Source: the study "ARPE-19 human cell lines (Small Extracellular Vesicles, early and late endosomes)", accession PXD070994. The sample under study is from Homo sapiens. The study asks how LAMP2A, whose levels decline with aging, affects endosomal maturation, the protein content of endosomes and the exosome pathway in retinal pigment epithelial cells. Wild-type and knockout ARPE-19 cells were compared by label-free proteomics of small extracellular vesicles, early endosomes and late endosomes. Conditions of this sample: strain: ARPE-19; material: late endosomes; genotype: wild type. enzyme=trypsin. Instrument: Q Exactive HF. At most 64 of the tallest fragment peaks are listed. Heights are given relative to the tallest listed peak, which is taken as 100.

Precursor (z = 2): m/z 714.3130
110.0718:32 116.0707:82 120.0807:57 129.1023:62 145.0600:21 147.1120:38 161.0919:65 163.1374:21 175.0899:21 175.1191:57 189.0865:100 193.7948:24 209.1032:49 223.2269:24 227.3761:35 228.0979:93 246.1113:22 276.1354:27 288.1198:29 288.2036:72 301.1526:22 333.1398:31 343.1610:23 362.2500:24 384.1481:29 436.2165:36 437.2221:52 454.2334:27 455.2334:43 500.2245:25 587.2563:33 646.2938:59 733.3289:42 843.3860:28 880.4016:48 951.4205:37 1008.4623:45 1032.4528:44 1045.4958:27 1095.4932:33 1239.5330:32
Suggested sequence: STGSSGAFSHAGSQF - 0.99
Error: +0.1 ppm
Explained intensity: 47%
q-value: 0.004
Protein: Myelin regulatory factor (MYRF, Q9Y2G1)
Position in protein: 717-731
Organism: Homo sapiens
Residues the ladder does not order: S1-T2, H10-F15
Ions assigned:
110.0718 32 H immonium
116.0707 82 none
120.0807 57 F immonium
129.1023 62 none
145.0600 21 GS internal
147.1120 38 none
161.0919 65 a2
163.1374 21 none
175.0899 21 none
175.1191 57 none
189.0865 100 b2
193.7948 24 none
209.1032 49 HA internal
223.2269 24 none
227.3761 35 none
228.0979 93 b3-H2O
246.1113 22 b3
276.1354 27 y2-H2O
288.1198 29 none
288.2036 72 none
301.1526 22 none
333.1398 31 b4
343.1610 23 none
362.2500 24 none
384.1481 29 none
436.2165 36 none
437.2221 52 none
454.2334 27 none
455.2334 43 none
500.2245 25 none
587.2563 33 none
646.2938 59 y6
733.3289 42 y7
843.3860 28 none
880.4016 48 y8
951.4205 37 y9
1008.4623 45 y10
1032.4528 44 none
1045.4958 27 none
1095.4932 33 y11
1239.5330 32 y13